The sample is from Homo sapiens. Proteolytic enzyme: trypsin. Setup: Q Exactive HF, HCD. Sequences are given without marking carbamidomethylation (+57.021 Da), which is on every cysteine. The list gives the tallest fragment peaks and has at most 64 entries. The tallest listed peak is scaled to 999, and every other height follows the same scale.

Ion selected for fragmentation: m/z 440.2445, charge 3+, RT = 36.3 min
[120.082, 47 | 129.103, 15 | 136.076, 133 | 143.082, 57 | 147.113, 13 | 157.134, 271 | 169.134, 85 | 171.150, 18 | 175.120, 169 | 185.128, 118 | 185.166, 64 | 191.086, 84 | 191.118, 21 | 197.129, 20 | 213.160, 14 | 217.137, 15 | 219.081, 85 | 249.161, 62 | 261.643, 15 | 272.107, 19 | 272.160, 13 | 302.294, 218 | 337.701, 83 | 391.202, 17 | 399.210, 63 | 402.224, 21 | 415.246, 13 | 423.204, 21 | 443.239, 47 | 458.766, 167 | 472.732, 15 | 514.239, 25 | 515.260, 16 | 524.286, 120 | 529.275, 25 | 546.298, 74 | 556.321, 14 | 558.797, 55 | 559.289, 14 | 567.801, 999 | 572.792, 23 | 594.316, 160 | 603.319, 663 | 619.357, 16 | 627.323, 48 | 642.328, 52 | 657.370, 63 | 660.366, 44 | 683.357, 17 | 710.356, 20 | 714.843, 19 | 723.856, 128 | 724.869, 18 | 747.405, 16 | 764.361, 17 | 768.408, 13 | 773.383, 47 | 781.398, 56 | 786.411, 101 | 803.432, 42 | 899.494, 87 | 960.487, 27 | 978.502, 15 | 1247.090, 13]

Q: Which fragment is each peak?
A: 175.120 [y1]; 337.701 [y5 2+]; 803.432 [y6]; 402.224 [y6 2+]; 458.766 [y7 2+]; 524.286 [y8 2+]; 567.801 [y9 2+]; 603.319 [y10 2+]; 185.128 [b2]; 272.160 [b3]; 443.239 [y3-NH3]; 556.321 [y4-NH3]; 657.370 [y5-NH3]; 786.411 [y6-NH3]; 899.494 [y7-NH3]; 558.797 [y9-H2O 2+]; 559.289 [y9-NH3 2+]; 594.316 [y10-H2O 2+]; 627.323 [b6-H2O]; 157.134 [a2]; 191.086 [internal SM-CO]; 219.081 [internal SM]

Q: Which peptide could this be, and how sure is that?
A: LASMLETLRER
Confidence: 0.99
Lower-ranked matches: none in contention

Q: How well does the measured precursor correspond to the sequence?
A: Computed m/z 440.2431, giving +3.2 ppm error.

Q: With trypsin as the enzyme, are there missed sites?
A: n = 1; after R9.